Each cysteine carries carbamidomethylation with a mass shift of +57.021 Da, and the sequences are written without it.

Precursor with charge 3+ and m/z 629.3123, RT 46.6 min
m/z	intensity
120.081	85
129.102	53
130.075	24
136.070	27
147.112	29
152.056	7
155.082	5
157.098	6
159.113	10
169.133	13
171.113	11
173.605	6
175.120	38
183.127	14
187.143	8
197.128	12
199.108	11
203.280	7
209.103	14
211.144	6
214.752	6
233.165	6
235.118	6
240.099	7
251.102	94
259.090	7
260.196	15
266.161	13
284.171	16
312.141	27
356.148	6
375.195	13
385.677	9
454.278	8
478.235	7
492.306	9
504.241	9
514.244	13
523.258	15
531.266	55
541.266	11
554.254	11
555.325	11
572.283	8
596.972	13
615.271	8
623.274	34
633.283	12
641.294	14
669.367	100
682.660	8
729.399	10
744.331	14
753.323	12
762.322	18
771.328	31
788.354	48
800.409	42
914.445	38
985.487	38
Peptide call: PTGPSNSFLANMGGTVAHK, high, 99%
Precursor error: -0.1 ppm
Explained intensity: 52%
What each peak is: 120.081 -> imm F; 129.102 -> y1-H2O; 147.112 -> y1; 155.082 -> GP internal; 171.113 -> a2; 199.108 -> b2; 209.103 -> AH internal; 266.161 -> y2-H2O; 284.171 -> y2; 454.278 -> y4; 541.266 -> y11-NH3^2; 554.254 -> b6; 555.325 -> y5; 623.274 -> b7-H2O; 641.294 -> b7; 669.367 -> y7; 771.328 -> b8-NH3; 788.354 -> b8; 800.409 -> y8; 914.445 -> y9; 985.487 -> y10

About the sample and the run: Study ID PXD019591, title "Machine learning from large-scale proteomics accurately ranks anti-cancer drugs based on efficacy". The material is from Homo sapiens. Recorded for this sample: material: cancer cell line. Digestion protease: trypsin. Instrument used: Q Exactive Plus.